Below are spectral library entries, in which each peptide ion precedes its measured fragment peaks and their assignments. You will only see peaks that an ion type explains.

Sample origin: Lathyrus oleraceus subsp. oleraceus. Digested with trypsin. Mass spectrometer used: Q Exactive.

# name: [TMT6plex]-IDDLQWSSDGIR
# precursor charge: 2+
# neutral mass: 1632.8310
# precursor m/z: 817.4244
mz, Intensity, assignment
112.088, 5, imm(R-NH3)
159.092, 12, imm(W)
175.119, 56, y1
230.170, 100, intact tag
242.150, 3, internal LQ
260.088, 3, internal SDG
271.176, 6, y2-NH3
288.203, 49, y2
315.259, 28, a1
328.197, 6, y3-NH3
343.254, 38, b1
345.224, 82, y3
458.281, 17, b2
573.308, 54, b3
686.391, 22, b4
786.454, 8, a5
814.450, 36, b5
820.396, 5, y7
948.458, 3, y8
972.534, 4, a6
1000.529, 4, b6
1061.539, 29, y9
1176.561, 10, y10
1289.626, 7, b9
1291.594, 6, y11
1633.833, 35, prec
Est. probability: 0.99

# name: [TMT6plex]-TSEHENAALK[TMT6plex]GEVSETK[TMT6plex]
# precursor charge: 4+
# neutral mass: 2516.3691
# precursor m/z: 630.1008
mz, Intensity, assignment
110.072, 100, imm(H)
230.170, 99, intact tag
376.276, 59, y1
477.324, 9, y2
519.299, 9, a3
547.293, 41, b3
684.351, 41, b4
693.399, 13, y4
813.393, 16, b5
927.438, 27, b6
998.473, 16, b7
1519.913, 11, y10
1590.947, 9, y11
1704.986, 12, y12
Est. probability: 0.99